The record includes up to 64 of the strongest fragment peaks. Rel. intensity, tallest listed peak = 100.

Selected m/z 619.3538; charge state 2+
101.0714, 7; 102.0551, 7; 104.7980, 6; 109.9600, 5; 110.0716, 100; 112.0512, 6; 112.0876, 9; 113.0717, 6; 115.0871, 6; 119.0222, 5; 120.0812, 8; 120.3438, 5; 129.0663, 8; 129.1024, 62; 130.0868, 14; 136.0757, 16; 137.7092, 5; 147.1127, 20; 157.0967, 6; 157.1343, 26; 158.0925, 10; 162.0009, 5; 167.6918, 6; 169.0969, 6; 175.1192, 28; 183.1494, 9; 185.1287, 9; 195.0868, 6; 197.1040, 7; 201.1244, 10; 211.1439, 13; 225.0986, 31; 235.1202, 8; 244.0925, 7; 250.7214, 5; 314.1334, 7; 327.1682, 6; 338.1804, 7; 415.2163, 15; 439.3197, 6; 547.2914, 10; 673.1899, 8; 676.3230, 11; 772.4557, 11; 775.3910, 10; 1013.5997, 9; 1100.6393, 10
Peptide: HSLQIEINRK
Certainty: 0.99
Chemical formula: C53H92N18O16
Precursor error: -0.7 ppm
Intensity explained: 49%
Backbone bonds with an ion: 5 of 9
Source protein: N-formylglutamate amidohydrolase (L490_1739, A0ABR4RFR1)
Protein positions: 245-254
Taxon: Bordetella bronchiseptica
Order not shown by the fragments: I5-R9
Fragment annotation: immonium Q (101.07) | immonium E (102.06) | immonium H (110.07) | immonium R-NH3 (112.09) | y1-H2O (129.10) | y1-NH3 (130.09) | y1 (147.11) | a2 (197.10) | b2 (225.10) | b3 (338.18) | y6 (772.46) | y8 (1013.60) | y9 (1100.64)

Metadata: The analysed material came from Bordetella bronchiseptica. Conditions of this sample: material: cells; medium: Stainer-Scholte medium. Digestion protease: trypsin. Data acquired on Q Exactive.